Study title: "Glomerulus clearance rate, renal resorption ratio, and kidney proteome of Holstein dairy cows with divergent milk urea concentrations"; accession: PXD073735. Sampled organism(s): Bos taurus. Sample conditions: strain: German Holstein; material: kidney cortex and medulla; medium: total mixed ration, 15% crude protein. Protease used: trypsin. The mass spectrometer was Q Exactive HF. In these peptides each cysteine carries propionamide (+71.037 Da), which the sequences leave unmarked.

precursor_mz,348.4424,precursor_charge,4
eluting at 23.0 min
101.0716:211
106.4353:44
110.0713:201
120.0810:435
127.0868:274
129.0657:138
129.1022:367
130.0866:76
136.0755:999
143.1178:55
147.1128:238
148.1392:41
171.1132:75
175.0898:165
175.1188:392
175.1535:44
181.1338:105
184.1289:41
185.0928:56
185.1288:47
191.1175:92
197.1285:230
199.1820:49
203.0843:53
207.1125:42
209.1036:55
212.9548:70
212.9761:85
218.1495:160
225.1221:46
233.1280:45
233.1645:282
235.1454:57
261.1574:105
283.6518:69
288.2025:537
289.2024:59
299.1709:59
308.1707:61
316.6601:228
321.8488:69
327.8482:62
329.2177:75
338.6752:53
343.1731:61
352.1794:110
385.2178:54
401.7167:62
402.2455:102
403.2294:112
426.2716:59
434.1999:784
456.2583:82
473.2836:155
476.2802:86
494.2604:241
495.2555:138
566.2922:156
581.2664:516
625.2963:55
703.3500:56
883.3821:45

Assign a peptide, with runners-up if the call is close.
KISPYVAHSFNK
Estimated confidence: high, 99%

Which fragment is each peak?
{"immonium Y": 136.0755, "immonium F": 120.0810, "y1-H2O": 129.1022, "y1": 147.1128, "y5++": 316.6601, "immonium H": 110.0713, "y4": 495.2555, "y6++": 352.1794, "y2": 261.1574, "y1-NH3": 130.0866, "b3": 329.2177, "y7++": 401.7167, "y6-H2O++": 343.1731, "int VAH": 308.1707, "b4": 426.2716, "y6": 703.3500}

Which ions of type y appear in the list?
y1, y2, y4, y5, y6 and y7.

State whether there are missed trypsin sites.
The sequence shows 1: after K1.

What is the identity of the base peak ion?
m/z 136.0755, ion immonium Y, the immonium ion of tyrosine.